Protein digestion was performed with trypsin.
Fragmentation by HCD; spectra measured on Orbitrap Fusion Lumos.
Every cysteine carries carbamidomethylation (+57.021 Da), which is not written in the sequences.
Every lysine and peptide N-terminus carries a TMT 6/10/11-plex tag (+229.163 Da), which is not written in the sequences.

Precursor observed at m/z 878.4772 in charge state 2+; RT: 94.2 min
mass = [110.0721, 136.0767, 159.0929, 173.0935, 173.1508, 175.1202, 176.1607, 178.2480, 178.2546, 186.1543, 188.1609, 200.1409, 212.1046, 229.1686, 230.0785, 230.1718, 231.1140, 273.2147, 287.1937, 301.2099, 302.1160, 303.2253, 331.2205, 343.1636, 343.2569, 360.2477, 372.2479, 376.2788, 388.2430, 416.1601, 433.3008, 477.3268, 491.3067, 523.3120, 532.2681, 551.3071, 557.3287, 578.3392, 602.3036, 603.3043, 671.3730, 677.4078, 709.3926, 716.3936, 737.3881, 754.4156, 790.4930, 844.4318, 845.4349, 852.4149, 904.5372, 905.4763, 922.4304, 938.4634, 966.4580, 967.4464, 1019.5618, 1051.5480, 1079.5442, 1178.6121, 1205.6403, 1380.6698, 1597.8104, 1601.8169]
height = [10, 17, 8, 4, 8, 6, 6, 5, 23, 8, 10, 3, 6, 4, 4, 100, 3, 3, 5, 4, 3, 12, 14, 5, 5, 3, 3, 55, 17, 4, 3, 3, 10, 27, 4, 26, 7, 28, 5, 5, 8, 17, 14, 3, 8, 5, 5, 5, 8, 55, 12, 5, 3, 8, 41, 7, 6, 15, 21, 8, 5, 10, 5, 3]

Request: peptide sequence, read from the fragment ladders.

The precursor appears at m/z 878.4772 with charge 2+; its neutral mass is 1754.940 Da.

Start at 19.018 (water plus a proton) and follow the y series from the C-terminus:
y1 376.2788: +357.2610 = K(+229.16)
y2 491.3067: +115.0279 = D
y3 578.3392: +87.0325 = S
y4 677.4078: +99.0686 = V
y5 790.4930: +113.0852 = L/I
y6 904.5372: +114.0442 = N
y7 1019.5618: +115.0246 = D
y8 1205.6403: +186.0785 = W
Step from the final y ion to the whole peptide (MH+): 550.31 = a gap, not read here

b ions read from the N-terminal end; the starting point is a proton (1.007):
b1 331.2205: +330.2132 = T with the terminal +229.16
b2 388.2430: +57.0225 = G
b3 551.3071: +163.0641 = Y
b4 737.3881: +186.0810 = W
b5 852.4149: +115.0268 = D
b6 966.4580: +114.0431 = N
b7 1079.5442: +113.0862 = L/I
b8 1178.6121: +99.0679 = V
b10 1380.6698: +202.0577 = maybe A + M, or D + S; order not shown
From the last b ion to the whole peptide (MH+, less water): 357.27 = K(+229.16)

We match the spectrum to TGYWDNLVSDK, calculated mass 1754.924 Da. Telling L from I takes more than these masses.

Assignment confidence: near certain
Ions assigned:
230.1718 → intact tag
376.2788 → y1
852.4149 → b5
966.4580 → b6
578.3392 → y3
523.3120 → a3
551.3071 → b3
1079.5442 → b7
388.2430 → b2
136.0767 → imm. Y
677.4078 → y4
1051.5480 → a7
331.2205 → b1
709.3926 → a4
904.5372 → y6
303.2253 → a1
1380.6698 → b10
491.3067 → y2
938.4634 → a6
1178.6121 → b8
737.3881 → b4
159.0929 → imm. W
1019.5618 → y7
790.4930 → y5
1205.6403 → y8
343.1636 → internal DNL
416.1601 → internal WDN
230.0785 → internal DN
302.1160 → internal WD
360.2477 → a2